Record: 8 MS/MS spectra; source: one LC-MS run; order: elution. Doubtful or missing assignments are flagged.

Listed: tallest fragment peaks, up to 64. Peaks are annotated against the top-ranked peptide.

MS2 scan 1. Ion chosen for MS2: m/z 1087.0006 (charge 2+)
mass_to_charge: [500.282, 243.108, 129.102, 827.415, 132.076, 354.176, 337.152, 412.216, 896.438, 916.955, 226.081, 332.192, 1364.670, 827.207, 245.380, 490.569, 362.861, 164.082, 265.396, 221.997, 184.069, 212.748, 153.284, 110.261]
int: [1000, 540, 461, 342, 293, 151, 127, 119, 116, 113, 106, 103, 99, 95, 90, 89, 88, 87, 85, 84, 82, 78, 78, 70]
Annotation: 332.192 is y3 +GQK, 500.282 is y5 +PA, 827.415 is y8 +PTE, 243.108 is b2 +NQ, 129.102 is y1-H2O, 896.438 is y9-H2O, 916.955 is y19-H3PO4++, 226.081 is b2-NH3, 354.176 is b3-NH3
Top hit: NQKPS[Phospho]QVN[Deamidated]GAPGSPTEPAGQK (prob. 0.55)

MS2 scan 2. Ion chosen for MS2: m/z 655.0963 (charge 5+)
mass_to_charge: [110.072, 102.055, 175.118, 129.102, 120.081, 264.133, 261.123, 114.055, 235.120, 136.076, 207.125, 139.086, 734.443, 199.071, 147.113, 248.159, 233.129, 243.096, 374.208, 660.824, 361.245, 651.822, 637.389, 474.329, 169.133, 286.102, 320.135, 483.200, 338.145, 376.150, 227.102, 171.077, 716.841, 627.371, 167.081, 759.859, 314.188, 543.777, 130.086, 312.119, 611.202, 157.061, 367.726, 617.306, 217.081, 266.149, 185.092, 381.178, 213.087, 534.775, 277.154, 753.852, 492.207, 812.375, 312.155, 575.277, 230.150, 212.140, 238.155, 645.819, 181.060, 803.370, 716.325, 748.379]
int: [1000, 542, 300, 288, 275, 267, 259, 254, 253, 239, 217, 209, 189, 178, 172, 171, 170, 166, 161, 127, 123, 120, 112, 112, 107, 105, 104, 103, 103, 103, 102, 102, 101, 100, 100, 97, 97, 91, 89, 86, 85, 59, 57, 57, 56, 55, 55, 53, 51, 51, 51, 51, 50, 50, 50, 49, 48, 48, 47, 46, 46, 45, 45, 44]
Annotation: 147.113 is y1 +K, 248.159 is y2 +T, 361.245 is y3 +L, 474.329 is y4 +L, 637.389 is y5 +Y, 734.443 is y6 +P, 367.726 is y6++, 338.145 is b3 +EAH, 129.102 is y1-H2O, 130.086 is y1-NH3, 230.150 is y2-H2O, 320.135 is b3-H2O, 492.207 is b9-H3PO4++, 102.055 is a1, 312.155 is int PVD, 374.208 is int PYL, 376.150 is int DPY, 110.072 is imm. H, 136.076 is imm. Y
Top hit: EAHHSNTHS[Phospho]PEVSHPHPPS[Phospho]PVDPYLLTK as its M+1 isotope (prob. 0.40) or EAHHSNTHS[Phospho]PEVS[Phospho]HPHPPSPVDPYLLTK as its M+1 isotope (prob. 0.20) or EAHHS[Phospho]NTHSPEVSHPHPPS[Phospho]PVDPYLLTK as its M+1 isotope (prob. 0.10) or EAHHSNT[Phospho]HSPEVSHPHPPS[Phospho]PVDPYLLTK as its M+1 isotope (prob. 0.05)
The site of the modification is ambiguous.

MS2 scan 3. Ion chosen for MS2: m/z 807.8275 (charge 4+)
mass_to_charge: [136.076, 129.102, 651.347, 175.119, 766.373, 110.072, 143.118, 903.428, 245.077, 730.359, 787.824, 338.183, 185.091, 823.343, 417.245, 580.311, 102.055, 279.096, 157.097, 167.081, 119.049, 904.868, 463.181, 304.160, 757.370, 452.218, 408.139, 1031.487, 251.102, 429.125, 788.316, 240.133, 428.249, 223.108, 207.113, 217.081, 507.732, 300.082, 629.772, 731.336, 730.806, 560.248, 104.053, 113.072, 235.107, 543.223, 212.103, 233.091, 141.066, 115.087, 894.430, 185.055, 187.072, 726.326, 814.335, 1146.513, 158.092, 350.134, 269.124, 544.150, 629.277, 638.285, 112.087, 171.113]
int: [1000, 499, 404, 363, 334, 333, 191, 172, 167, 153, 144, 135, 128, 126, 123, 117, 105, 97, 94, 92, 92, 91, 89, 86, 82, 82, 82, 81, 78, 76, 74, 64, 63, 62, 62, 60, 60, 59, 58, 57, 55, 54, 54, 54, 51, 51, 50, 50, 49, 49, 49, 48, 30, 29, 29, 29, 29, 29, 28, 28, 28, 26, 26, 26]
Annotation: 175.119 is y1 +R, 304.160 is y2 +E, 417.245 is y3 +L, 580.311 is y4 +Y, 651.347 is y5 +A, 766.373 is y6 +D, 903.428 is y7 +H, 452.218 is y7++, 1031.487 is y8 +Q, 1146.513 is y9 +D, 638.285 is y10++ +E, 171.113 is b2 +GL, 428.249 is b4 +KE, 730.359 is b7 +GMN, 158.092 is y1-NH3, 507.732 is y8-NH3++, 629.277 is y10-H2O++, 629.772 is y10-NH3++, 787.824 is y13-H3PO4++, 823.343 is y14-H3PO4++, 904.868 is y15-H3PO4++, 143.118 is a2, 157.097 is int PS-CO, 167.081 is int PS-H2O, 185.091 is int PS, 187.072 is int EG, 207.113 is int YA-CO, 212.103 is int NP, 217.081 is int DE-CO, 223.108 is int SY-CO, 233.091 is int SY-H2O, 235.107 is int YA, 245.077 is int DE, 251.102 is int SY, 279.096 is int YD, 350.134 is int YAD, 408.139 is int YDE, 463.181 is int PSYD, 102.055 is imm. E, 104.053 is imm. M, 110.072 is imm. H, 112.087 is imm. R-NH3, 136.076 is imm. Y
Top hit: GLKEGMNPSYDEYADS[Phospho]DEDQHDAYLER as its M+1 isotope (prob. 0.99)
Formula: C132H192N35O56PS; Organism: Homo sapiens

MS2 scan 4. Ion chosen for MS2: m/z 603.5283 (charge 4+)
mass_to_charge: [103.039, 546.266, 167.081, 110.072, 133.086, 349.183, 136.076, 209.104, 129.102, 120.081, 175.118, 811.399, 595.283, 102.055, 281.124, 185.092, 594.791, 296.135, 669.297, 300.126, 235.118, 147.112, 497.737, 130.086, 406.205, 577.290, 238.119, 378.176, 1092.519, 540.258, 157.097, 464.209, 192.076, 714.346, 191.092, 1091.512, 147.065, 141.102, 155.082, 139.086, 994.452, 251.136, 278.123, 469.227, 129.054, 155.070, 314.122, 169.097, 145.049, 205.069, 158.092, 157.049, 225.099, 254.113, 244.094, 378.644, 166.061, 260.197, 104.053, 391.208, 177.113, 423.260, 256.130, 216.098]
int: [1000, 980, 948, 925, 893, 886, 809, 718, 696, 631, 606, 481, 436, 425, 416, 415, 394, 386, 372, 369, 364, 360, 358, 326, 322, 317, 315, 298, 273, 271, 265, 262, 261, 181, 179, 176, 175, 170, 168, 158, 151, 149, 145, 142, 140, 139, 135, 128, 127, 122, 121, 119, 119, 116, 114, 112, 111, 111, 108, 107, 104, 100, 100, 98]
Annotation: 175.118 is y1 +R, 349.183 is y3 +SS, 464.209 is y4 +D, 577.290 is y5 +L, 714.346 is y6 +H, 811.399 is y7 +P, 406.205 is y7++, 209.104 is b2 +AH, 296.135 is b3 +S, 540.258 is b5 +LM, 669.297 is b6 +E, 158.092 is y1-NH3, 469.227 is y9-H3PO4++, 994.452 is y10-H3PO4, 497.737 is y10-H3PO4++, 1091.512 is y11-H3PO4, 546.266 is y11-H3PO4++, 594.791 is y12-H3PO4++, 191.092 is b2-H2O, 278.123 is b3-H2O, 391.208 is b4-H2O, 141.102 is int AP-CO, 155.082 is int PG, 157.097 is int SP-CO, 167.081 is int SP-H2O, 169.097 is int AP, 185.092 is int SP, 225.099 is int HS, 235.118 is int PH, 238.119 is int PSA-H2O, 256.130 is int PSA, 102.055 is imm. E, 104.053 is imm. M, 110.072 is imm. H, 1092.519 is y11-H3PO4 iso1
Top hit: AHSLMELSPSAPPGGS[Phospho]PHLDSSR as its M+1 isotope (prob. 0.99)
Formula: C98H157N30O37PS; Organism: Homo sapiens

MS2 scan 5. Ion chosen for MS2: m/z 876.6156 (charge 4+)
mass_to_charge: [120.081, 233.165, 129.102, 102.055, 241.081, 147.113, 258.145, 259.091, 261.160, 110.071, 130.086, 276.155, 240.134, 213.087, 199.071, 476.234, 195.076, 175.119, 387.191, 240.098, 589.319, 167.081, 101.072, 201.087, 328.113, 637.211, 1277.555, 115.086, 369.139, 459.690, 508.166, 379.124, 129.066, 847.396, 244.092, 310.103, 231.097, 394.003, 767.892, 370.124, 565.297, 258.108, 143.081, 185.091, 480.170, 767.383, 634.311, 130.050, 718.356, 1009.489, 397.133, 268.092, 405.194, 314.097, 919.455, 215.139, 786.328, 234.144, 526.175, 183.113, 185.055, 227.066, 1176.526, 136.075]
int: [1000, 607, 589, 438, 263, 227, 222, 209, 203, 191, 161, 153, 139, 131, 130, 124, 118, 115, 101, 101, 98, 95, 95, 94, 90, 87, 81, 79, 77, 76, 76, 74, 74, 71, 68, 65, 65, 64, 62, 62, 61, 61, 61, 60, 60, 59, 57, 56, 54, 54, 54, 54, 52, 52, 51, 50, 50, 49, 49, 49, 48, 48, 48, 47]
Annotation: 147.113 is y1 +K, 276.155 is y2 +E, 405.194 is y3 +E, 476.234 is y4 +A, 589.319 is y5 +L, 718.356 is y6 +E, 847.396 is y7 +E, 1176.526 is y10 +AEE, 1277.555 is y11 +T, 767.383 is y13++ +KK, 261.160 is b2 +FL, 129.102 is y1-H2O, 130.086 is y1-NH3, 258.145 is y2-H2O, 387.191 is y3-H2O, 233.165 is a2, 201.087 is int AE, 231.097 is int EE-CO, 240.098 is int EQ-H2O, 241.081 is int EE-H2O, 244.092 is int NE, 258.108 is int EQ, 259.091 is int EE, 101.072 is imm. Q, 102.055 is imm. E, 120.081 is imm. F
Top hit: FLET[Phospho]DS[Phospho]EEEQEEVNEKKTAEEEELAEEK as its M+2 isotope (prob. 0.85)
Formula: C139H219N33O68P2; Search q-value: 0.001; Organism: Homo sapiens

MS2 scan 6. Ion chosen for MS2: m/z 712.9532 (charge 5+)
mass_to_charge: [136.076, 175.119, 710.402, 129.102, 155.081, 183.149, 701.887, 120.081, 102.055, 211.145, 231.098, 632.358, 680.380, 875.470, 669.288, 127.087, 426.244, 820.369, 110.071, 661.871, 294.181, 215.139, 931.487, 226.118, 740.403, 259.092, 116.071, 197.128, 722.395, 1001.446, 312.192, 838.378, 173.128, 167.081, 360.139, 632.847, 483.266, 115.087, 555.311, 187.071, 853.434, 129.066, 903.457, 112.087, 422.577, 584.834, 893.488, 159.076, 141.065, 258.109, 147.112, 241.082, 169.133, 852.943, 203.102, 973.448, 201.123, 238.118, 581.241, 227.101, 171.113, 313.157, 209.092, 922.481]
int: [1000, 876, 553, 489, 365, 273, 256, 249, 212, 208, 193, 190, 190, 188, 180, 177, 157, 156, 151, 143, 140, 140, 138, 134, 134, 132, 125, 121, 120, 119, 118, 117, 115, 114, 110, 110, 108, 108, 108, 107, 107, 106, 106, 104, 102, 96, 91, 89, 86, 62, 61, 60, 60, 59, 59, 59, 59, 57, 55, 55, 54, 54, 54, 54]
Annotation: 175.119 is y1 +R, 584.834 is y10++, 422.577 is y11+++ +P, 661.871 is y12++ +G, 710.402 is y13++ +P, 581.241 is b5, 838.378 is b8 +LSG, 1001.446 is b9 +Y, 701.887 is y13-NH3++, 922.481 is y18-NH3++, 313.157 is b3-H3PO4, 426.244 is b4-H3PO4, 483.266 is b5-H3PO4, 740.403 is b8-H3PO4, 820.369 is b8-H2O, 903.457 is b9-H3PO4, 973.448 is a9, 294.181 is int PLT-H2O, 312.192 is int PLT, 360.139 is int TEE, 102.055 is imm. E, 112.087 is imm. R-NH3, 136.076 is imm. Y
Top hit: RSS[Phospho]LGLSGYPLTEEEPGTGEPGPGGPYPRPLRR as its M+1 isotope (prob. 0.45) or RS[Phospho]SLGLSGYPLTEEEPGTGEPGPGGPYPRPLRR as its M+1 isotope (prob. 0.45)
The site of the modification is ambiguous.
Organism: Homo sapiens

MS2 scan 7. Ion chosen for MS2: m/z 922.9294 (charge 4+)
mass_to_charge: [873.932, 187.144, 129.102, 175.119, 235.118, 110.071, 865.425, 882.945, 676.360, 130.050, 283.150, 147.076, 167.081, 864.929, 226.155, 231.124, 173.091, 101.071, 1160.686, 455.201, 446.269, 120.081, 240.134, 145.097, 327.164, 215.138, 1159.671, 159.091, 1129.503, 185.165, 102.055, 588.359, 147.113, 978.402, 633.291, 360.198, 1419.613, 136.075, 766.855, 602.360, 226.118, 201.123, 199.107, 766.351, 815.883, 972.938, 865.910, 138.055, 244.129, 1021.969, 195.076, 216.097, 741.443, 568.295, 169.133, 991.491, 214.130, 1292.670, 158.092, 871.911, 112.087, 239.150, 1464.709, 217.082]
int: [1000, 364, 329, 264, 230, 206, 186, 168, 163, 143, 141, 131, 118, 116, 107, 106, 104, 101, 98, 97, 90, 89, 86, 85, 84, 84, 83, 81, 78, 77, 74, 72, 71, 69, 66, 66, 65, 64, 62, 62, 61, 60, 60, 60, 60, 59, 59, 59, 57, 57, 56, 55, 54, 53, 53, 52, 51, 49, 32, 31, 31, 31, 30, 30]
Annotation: 175.119 is y1 +R, 360.198 is y3 +AN, 633.291 is y6 +GTD, 978.402 is y10, 1419.613 is y15, 173.091 is b2 +TA, 244.129 is b3 +A, 158.092 is y1-NH3, 226.118 is b3-H2O, 327.164 is b4-H2O, 145.097 is a2, 101.071 is imm. Q, 102.055 is imm. E, 110.071 is imm. H, 112.087 is imm. R-NH3, 120.081 is imm. F
Top hit: TAATVFSKSFEQVS[Phospho]GVTVPHNPSSAVGC[Carbamidomethyl]GAGTDANR as its M+2 isotope (prob. 0.15) or TAATVFSKSFEQVSGVT[Phospho]VPHNPSSAVGC[Carbamidomethyl]GAGTDANR as its M+2 isotope (prob. 0.10) or TAATVFS[Phospho]KSFEQVSGVTVPHNPSSAVGC[Carbamidomethyl]GAGTDANR as its M+2 isotope (prob. 0.10) or TAATVFSKS[Phospho]FEQVSGVTVPHNPSSAVGC[Carbamidomethyl]GAGTDANR as its M+2 isotope (prob. 0.05)
The site of the modification is ambiguous.

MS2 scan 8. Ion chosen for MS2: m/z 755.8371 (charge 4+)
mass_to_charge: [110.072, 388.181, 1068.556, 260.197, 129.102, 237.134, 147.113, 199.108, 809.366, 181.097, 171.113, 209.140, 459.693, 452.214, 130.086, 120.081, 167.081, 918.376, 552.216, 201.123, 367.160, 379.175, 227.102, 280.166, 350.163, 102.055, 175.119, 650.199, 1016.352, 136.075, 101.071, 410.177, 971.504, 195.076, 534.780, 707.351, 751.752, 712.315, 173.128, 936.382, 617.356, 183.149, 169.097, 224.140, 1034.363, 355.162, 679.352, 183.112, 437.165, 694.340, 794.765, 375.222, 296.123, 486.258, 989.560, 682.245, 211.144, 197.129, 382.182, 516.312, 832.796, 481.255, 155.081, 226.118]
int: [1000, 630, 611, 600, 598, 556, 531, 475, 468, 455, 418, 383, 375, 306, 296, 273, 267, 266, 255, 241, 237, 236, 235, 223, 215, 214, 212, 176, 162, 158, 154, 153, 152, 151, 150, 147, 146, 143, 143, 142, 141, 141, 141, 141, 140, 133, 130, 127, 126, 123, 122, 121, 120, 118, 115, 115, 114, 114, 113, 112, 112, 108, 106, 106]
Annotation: 147.113 is y1 +K, 260.197 is y2 +L, 375.222 is y3 +D, 617.356 is y5 +IE, 971.504 is y9, 486.258 is y9++, 1068.556 is y10 +P, 534.780 is y10++, 237.134 is b2 +HV, 650.199 is b5 +MS[Phospho]D, 129.102 is y1-H2O, 130.086 is y1-NH3, 350.163 is b3-H2O, 1034.363 is b9-H3PO4, 209.140 is a2, 355.162 is int PAAD, 410.177 is int SGQH, 452.214 is int PPAAD, 101.071 is imm. Q, 102.055 is imm. E, 110.072 is imm. H
Top hit: HVMS[Phospho]DS[Phospho]SLDLPTVSGQHPPAADIEDLK as its M+1 isotope (prob. 0.35) or HVMS[Phospho]DSS[Phospho]LDLPTVSGQHPPAADIEDLK as its M+1 isotope (prob. 0.35) or HVMSDS[Phospho]S[Phospho]LDLPTVSGQHPPAADIEDLK as its M+1 isotope (prob. 0.05)
The site of the modification is ambiguous.

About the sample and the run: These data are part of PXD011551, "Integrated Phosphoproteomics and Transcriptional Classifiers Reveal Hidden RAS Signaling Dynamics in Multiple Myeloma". Taxon: Homo sapiens. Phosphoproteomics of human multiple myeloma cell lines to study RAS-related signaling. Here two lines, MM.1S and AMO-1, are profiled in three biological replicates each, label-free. Recorded for this sample: health: multiple myeloma; strain: MM.1S; extract: phosphopeptide enrichment (Fe3+-IMAC). enzyme=trypsin. Fragment spectra were generated by HCD and measured on Q Exactive Plus.